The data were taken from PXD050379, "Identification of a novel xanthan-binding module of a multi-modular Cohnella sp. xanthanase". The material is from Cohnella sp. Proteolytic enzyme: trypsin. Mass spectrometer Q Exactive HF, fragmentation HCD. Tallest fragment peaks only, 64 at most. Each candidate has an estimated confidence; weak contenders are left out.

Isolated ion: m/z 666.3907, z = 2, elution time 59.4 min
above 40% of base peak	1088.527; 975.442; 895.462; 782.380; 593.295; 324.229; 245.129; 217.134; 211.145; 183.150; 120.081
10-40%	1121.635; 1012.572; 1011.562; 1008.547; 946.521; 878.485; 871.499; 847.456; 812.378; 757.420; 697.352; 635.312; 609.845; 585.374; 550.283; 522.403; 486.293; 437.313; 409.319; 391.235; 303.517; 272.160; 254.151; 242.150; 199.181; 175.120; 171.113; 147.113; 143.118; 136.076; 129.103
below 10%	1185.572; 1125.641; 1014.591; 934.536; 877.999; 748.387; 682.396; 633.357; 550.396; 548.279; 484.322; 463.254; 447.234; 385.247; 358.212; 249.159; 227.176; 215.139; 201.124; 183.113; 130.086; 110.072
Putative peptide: LPLLLFSTSGGAR (0.99)
PTMs: none | Chemical formula: C61H102N16O17 | Precursor mass error: +4.5 ppm | Bonds covered: 9 of 12 | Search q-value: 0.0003 | Protein match: Acetyl-coenzyme A carboxylase carboxyl transferase subunit beta (accD, A0ABT6TE13) | Measured neutral mass: 1330.767 Da
Fragment matches: y1 (175.120), y5 (447.234), y6 (548.279), y7 (635.312), y8 (782.380), y9 (895.462), y10 (1008.547), y11 (1121.635), y12++ (609.845), b2 (211.145), b3 (324.229), b4 (437.313), b5 (550.396), a2 (183.150), a4 (409.319), a5 (522.403), internal LL-CO (199.181), internal LL (227.176), imm F (120.081)